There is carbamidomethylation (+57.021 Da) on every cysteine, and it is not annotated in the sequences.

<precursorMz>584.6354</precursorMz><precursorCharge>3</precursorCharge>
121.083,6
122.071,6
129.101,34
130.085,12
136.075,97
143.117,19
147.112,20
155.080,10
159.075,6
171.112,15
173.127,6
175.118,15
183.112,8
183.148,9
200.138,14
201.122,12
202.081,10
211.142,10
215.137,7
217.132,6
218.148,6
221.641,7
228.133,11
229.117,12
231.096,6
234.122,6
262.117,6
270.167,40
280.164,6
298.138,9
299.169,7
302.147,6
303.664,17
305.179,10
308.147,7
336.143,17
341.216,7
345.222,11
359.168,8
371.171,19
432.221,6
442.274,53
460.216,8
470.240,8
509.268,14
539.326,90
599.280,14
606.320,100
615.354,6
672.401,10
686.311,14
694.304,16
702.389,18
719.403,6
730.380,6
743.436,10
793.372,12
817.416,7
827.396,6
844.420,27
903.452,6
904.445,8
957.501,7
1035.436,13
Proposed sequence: VALNFESASNLPGFSAK (0.90)
Elemental formula: C79H122N20O25
Monoisotopic mass: 1750.8890 Da
Error: -2.6 ppm
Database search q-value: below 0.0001
Organism: Sparus aurata
Labelled peaks: 129.101 -> y1-H2O, 130.085 -> y1-NH3, 143.117 -> a2, 147.112 -> y1, 171.112 -> b2, 200.138 -> y2-H2O, 201.122 -> y2-NH3, 218.148 -> y2, 299.169 -> int ALN, 302.147 -> int PGF, 303.664 -> y6++, 305.179 -> y3, 460.216 -> int PGFSA, 509.268 -> y5, 606.320 -> y6, 719.403 -> y7, 903.452 -> y9-NH3

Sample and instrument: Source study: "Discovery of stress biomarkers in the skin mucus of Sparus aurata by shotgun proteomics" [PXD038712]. Sample organism: Sparus aurata. The sample: material: skin mucus; treatment: repeated net-handling. The sample was digested using trypsin. The instrument was Q Exactive.